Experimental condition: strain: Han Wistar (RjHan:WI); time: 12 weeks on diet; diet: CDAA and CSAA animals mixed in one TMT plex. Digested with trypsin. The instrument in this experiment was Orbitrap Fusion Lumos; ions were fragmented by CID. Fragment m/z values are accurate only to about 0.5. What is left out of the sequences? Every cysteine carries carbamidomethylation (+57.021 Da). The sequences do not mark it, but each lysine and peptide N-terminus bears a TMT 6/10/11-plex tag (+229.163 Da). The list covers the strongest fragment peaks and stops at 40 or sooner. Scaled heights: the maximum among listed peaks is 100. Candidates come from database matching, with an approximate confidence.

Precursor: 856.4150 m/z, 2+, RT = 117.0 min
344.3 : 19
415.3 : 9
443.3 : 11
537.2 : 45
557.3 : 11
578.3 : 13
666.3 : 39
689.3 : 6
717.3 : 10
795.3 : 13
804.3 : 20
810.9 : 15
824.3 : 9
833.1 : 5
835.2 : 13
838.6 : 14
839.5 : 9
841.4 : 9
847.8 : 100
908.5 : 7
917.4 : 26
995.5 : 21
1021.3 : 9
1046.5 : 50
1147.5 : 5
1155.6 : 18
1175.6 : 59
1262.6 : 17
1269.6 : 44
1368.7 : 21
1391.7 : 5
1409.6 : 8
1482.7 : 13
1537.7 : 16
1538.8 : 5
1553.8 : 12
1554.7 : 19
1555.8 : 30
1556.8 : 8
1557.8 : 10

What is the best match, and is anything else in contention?
#1 NVNCSIEESFQR	0.99

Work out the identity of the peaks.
[(344.3, "b1"), (415.3, "a2"), (443.3, "b2"), (537.2, "y4"), (557.3, "b3"), (578.3, "y9++"), (666.3, "y5"), (689.3, "a4"), (717.3, "b4"), (795.3, "y6"), (804.3, "b5"), (847.8, "precursor-H2O++"), (908.5, "y7"), (917.4, "b6"), (995.5, "y8"), (1046.5, "b7"), (1147.5, "a8"), (1155.6, "y9"), (1175.6, "b8"), (1262.6, "b9"), (1269.6, "y10"), (1368.7, "y11"), (1391.7, "b10-H2O"), (1409.6, "b10"), (1537.7, "b11"), (1538.8, "b11 isotope")]

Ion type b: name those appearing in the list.
b1, b2, b3, b4, b5, b6, b7, b8, b9, b10 and b11.

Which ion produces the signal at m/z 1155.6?
For m/z 1155.6, the assignment is y9: the last 9 residues (CSIEESFQR), charge 1+.

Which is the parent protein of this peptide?
Hydroxymethylglutaryl-CoA lyase, mitochondrial (Hmgcl, P97519), residues 138 to 149.